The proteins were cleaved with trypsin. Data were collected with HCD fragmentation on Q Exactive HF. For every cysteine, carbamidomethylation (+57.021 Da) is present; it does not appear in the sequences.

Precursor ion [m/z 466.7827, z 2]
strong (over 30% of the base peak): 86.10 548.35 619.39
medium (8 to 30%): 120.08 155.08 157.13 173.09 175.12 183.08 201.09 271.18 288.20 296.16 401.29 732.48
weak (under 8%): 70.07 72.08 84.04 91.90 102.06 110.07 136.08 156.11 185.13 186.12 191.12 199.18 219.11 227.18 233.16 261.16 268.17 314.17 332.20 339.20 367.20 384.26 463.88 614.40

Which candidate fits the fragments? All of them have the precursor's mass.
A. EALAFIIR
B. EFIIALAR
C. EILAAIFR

A, that is, EALAFIIR. b and y ions matched in the spectrum: 8 for A, 1 for B and 1 for C.

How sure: high, 99%
Identified fragments:
y1 175.12
y2 288.20
y3 401.29
y4 548.35
y5 619.39
y6 732.48
b2 201.09
b3 314.17
y2-17 271.18
y3-17 384.26
b2-18 183.08
b3-18 296.16
b4-18 367.20
a1 102.06
a2 173.09
AL-28 internal 157.13
AL internal 185.13
AF-28 internal 191.12
II-28 internal 199.18
AF internal 219.11
II internal 227.18
FI-28 internal 233.16
FI internal 261.16
LAF internal 332.20
imm(E-18) 84.04
imm(L/I) 86.10
imm(F) 120.08